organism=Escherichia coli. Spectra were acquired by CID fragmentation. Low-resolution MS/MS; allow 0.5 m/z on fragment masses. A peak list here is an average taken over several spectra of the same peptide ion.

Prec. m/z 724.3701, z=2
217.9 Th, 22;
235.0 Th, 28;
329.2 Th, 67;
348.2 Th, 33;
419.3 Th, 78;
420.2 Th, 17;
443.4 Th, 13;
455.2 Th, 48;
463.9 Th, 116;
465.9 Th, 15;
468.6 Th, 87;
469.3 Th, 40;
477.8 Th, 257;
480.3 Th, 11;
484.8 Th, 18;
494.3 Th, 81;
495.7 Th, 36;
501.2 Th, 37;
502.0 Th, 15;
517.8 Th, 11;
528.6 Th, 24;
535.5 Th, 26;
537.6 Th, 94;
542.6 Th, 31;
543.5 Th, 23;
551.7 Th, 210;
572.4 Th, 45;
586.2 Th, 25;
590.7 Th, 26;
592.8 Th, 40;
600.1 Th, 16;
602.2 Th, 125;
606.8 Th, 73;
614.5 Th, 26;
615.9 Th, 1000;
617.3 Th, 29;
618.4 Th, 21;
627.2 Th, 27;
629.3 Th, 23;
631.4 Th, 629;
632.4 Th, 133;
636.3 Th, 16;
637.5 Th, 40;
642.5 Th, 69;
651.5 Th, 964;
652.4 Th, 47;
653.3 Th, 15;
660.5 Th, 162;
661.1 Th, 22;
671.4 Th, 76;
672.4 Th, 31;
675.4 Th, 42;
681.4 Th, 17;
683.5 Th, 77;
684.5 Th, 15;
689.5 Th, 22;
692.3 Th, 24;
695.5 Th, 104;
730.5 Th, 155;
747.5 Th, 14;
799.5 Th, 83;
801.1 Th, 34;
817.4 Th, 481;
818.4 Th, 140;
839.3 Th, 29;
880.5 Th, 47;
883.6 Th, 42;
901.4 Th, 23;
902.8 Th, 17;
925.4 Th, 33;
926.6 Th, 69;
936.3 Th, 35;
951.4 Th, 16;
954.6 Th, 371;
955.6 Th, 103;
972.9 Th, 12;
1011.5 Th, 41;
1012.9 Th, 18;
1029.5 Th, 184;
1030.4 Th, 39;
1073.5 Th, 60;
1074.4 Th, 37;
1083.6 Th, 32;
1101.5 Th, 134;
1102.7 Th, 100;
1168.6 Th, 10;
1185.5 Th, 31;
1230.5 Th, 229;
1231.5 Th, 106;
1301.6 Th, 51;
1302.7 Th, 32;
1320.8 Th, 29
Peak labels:
mz,ion
329.2,y3-H2O
419.3,b3
420.2,b3 isotope
477.8,b8++
494.3,y4
615.9,b10++
631.4,y5 or b5
651.5,b11++
730.5,b6
799.5,b7-H2O or y7-H2O
817.4,y7
818.4,y7 isotope
954.6,b8
955.6,b8 isotope
1011.5,y9-H2O
1029.5,y9
1030.4,y9 isotope
1083.6,b9-H2O
1101.5,b9
1102.7,b9 isotope
1185.5,y10
1230.5,b10
1231.5,b10 isotope
1301.6,b11
1302.7,b11 isotope
Peptide matches:
#1 YVRPDVSHFEAK 99%
Modifications: none; Theoretical neutral mass: 1446.7256 Da; Intensity explained: 65%; Cleavages seen: 8 of 11; From protein: Ribosome rescue factor SmrB (smrB, P0A8B2); Position in protein: 74-85; Species: Escherichia coli